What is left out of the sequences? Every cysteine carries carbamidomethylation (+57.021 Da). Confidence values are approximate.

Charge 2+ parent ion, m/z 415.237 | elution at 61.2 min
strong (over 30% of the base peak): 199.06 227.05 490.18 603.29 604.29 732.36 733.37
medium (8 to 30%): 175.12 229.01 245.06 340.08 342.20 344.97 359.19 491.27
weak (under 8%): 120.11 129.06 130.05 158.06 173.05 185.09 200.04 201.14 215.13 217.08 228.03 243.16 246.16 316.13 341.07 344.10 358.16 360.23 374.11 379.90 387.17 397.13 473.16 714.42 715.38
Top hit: PEIMLAR
Assignment confidence: 90%
Mods: none; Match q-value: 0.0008; Neutral mass: 828.459 Da
Peak assignments:
175.12 → y1
246.16 → y2
359.19 → y3
490.18 → y4
603.29 → y5
732.36 → y6
227.05 → b2
340.08 → b3
158.06 → y1-NH3
229.01 → y2-NH3
342.20 → y3-NH3
473.16 → y4-NH3
714.42 → y6-H2O
199.06 → a2
360.23 → y3 isotope
491.27 → y4 isotope
604.29 → y5 isotope
733.37 → y6 isotope

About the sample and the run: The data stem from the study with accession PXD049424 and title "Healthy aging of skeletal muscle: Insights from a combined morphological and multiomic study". organism=Homo sapiens. Conditions of this sample: material: skeletal muscle biopsy; clinical group: healthy (no neuromuscular disorder); extract: whole tissue protein lysate, tryptic digest. Protease for the digest: trypsin. MS/MS on Orbitrap Fusion Lumos, fragmentation by HCD. MS2 resolution: low (0.5 m/z tolerance).